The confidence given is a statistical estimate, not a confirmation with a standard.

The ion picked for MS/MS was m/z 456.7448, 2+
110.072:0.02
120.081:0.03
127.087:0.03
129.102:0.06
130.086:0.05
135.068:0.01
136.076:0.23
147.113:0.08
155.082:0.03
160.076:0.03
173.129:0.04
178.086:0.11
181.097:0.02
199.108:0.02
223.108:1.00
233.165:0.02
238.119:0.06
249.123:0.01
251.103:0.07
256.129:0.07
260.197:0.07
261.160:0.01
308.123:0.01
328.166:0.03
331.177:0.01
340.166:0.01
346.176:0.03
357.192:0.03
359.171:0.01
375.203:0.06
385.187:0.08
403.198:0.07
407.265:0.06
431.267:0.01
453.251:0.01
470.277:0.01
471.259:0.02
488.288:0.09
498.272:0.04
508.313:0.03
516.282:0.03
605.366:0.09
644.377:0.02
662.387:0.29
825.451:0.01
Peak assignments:
* 120.081 = imm(F)
* 127.087 = int. GP-CO
* 129.102 = y1-H2O
* 130.086 = y1-NH3
* 136.076 = imm(Y)
* 147.113 = y1
* 155.082 = int. GP
* 181.097 = int. PT-H2O
* 199.108 = int. PT
* 223.108 = a2
* 233.165 = int. FI-CO
* 238.119 = int. GPT-H2O
* 249.123 = int. TF
* 251.103 = b2
* 256.129 = int. GPT
* 260.197 = y2
* 261.160 = int. FI
* 308.123 = b3
* 328.166 = int. PTF-H2O
* 346.176 = int. PTF
* 403.198 = int. GPTF
* 407.265 = y3
* 508.313 = y4
* 605.366 = y5
* 644.377 = y6-H2O
* 662.387 = y6
* 825.451 = y7
Assignment: SYGPTFIK (prob. 99%)
Molecular formula: C44H65N9O12; Calculated mass: 911.4753 Da; Error: -0.2 ppm; Matched intensity: 80%; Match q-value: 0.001; Order taken from the database: none

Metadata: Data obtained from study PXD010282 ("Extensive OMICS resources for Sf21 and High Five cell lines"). The study covers Spodoptera frugiperda and Trichoplusia ni. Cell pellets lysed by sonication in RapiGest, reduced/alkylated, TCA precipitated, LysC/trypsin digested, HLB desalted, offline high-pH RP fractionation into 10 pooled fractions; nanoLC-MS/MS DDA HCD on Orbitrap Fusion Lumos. Experimental condition: strain: Sf21; material: cells; extract: tryptic peptides, high pH reversed-phase prefractionated; method: MaxQuant Andromeda peak list, HCD FTMS. Proteins were cut into peptides with trypsin. Processing: isotope clusters collapsed and converted to charge 1; other peaks left as measured.